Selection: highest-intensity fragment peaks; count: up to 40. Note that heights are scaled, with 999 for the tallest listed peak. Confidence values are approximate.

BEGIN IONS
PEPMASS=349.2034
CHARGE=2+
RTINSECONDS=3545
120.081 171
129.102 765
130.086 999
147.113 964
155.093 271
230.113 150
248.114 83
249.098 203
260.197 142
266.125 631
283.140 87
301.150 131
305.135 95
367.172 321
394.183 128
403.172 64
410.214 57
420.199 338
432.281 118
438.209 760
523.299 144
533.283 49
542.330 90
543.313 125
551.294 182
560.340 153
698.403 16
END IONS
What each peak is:
| m/z | ion |
|---|---|
| 129.102 | y1-H2O |
| 130.086 | y1-NH3 |
| 147.113 | y1 |
| 230.113 | internal-AGT |
| 248.114 | b3-H2O |
| 260.197 | y2 |
| 266.125 | b3 |
| 301.150 | internal-AGTA |
| 367.172 | b4 |
| 410.214 | a5 |
| 420.199 | b5-H2O |
| 432.281 | y4 |
| 438.209 | b5 |
| 523.299 | a6 |
| 533.283 | b6-H2O |
| 542.330 | y6-H2O |
| 543.313 | y6-NH3 |
| 551.294 | b6 |
| 560.340 | y6 |
Call: HAGTALK
Probability: 0.98
PTMs: none; Elemental formula: C30H52N10O9; Calculated monoisotopic mass: 696.3919 Da; Precursor error: +0.5 ppm; Explained intensity: 86%; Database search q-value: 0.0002; Source protein: Trifunctional purine biosynthetic protein adenosine-3 (GART, P22102); Position in protein: 369-375; Protein's organism: Homo sapiens; Observed mass: 696.392 Da

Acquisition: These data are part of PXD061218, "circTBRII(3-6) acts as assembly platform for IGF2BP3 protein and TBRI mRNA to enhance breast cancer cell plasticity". The specimen is from Homo sapiens. Protein digestion was performed with trypsin. The peptide ions were fragmented by HCD; the mass spectrometer was Orbitrap Exploris 480.